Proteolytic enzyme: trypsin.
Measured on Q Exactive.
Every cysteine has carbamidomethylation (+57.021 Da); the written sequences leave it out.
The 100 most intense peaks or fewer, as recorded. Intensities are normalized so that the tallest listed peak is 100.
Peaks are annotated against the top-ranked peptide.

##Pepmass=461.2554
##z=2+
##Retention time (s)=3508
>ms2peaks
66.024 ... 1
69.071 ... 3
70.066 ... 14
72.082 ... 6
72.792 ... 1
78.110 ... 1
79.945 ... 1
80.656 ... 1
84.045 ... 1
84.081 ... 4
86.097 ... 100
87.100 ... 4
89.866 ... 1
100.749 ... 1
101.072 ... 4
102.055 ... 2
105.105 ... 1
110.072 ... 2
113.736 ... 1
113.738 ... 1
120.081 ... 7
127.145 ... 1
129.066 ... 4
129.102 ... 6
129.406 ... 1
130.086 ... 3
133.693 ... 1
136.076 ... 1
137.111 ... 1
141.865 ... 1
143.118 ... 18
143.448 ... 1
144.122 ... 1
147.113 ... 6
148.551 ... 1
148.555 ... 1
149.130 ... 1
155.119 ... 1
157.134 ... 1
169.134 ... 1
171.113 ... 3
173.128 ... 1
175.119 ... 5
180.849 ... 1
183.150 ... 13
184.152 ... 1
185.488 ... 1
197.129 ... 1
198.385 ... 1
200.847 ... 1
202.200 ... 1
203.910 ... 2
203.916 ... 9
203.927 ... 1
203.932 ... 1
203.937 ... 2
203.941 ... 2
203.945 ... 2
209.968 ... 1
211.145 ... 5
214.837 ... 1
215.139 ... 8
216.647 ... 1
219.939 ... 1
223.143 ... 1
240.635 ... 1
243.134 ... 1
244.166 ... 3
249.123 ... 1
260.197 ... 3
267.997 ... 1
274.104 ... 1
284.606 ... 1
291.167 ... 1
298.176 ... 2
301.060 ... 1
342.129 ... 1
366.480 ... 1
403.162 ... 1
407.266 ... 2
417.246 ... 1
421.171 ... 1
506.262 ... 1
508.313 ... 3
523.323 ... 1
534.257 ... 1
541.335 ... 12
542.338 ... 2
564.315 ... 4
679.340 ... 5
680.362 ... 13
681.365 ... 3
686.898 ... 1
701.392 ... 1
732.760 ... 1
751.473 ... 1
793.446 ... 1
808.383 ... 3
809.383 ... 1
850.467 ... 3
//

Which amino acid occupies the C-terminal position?
Lysine, symbol K.

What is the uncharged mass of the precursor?
That works out to 920.496 Da: (m/z − 1.00728) × 2.

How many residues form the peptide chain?
Residues: 9.

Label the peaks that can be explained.
84.081 [immonium K-NH3] | 86.097 [immonium L/I] | 87.100 [immonium L/I isotope] | 101.072 [a2] | 120.081 [immonium F] | 129.066 [b2] | 129.102 [y1-H2O] | 130.086 [y1-NH3] | 143.118 [internal-GL-CO] | 144.122 [internal-GL-CO isotope] | 147.113 [y1] | 171.113 [internal-GL] | 249.123 [internal-TF] | 260.197 [y2] | 274.104 [internal-GDT] | 407.266 [y3] | 421.171 [internal-GDTF] | 508.313 [y4] | 680.362 [y6] | 681.365 [y6 isotope] | 793.446 [y7] | 850.467 [y8]

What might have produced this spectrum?
AGLGDTFIK (confident)

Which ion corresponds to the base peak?
m/z 86.097: immonium L/I, the immonium ion of leucine or isoleucine.

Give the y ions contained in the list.
y1, y2, y3, y4, y6, y7 and y8.

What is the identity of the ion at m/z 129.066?
The peak at m/z 129.066 is b2: the first 2 residues (AG), charge 1+.